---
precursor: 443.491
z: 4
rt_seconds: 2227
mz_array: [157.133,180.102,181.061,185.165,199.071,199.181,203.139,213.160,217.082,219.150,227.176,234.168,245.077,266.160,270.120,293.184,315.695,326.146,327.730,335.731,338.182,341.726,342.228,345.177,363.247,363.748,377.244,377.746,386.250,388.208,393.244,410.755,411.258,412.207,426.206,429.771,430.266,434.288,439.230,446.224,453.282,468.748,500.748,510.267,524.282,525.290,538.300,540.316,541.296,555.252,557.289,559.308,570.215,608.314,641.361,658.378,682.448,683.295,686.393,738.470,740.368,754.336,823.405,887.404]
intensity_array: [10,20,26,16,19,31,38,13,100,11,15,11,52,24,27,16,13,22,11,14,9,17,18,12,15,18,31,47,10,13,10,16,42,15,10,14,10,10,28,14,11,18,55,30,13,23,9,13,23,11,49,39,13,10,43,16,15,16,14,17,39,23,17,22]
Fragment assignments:
270.120 y3 +HGG
426.206 y5 +GV
555.252 y6 +E
740.368 y8 +GK
887.404 y9 +M[Oxidation]
500.748 y10^2 +L
557.289 y11^2 +L
217.082 b2 +TD
345.177 b3 +K
446.224 b4 +T
559.308 b5 +L
658.378 b6 +V
823.405 y9-CH4SO
468.748 y10-CH4SO^2
525.290 y11-CH4SO^2
199.071 b2-H2O
541.296 b5-H2O
439.230 precursor-NH3^4
Match: TDKTLVLLM[Oxidation]GKEGVHGG - 99%
PTMs: oxidation on M9 | Formula: C76H131N21O25S | Calculated mass: 1769.9346 Da | Explained intensity: 38% | Bond coverage: 11 of 16 | From protein: Profilin-1 (PFN1, P07737) | Protein positions: 106-122 | Species: Homo sapiens | Residues the ladder does not order: T1-D2, G10-K11, G13-V14, H15-G17

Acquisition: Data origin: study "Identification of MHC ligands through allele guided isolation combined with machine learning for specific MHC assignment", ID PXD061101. Species of origin: Homo sapiens. W6/32 immunoprecipitation of MHC class I from CHAPS lysates, TFA elution, split onto C18 Sep-Pak with 5/20/35/50% ACN or sequential elution, C18 desalting; nanoLC (EASY-nLC 1200, C18-AQ, 44 min) on Orbitrap Exploris 480 / Q Exactive, DDA. Conditions of this sample: strain: LP-1; material: cell line MHC class I immunopeptides; extract: 35% acetonitrile C18 elution. Proteolytic digestion was not part of the sample preparation. Note that fragmentation was by HCD.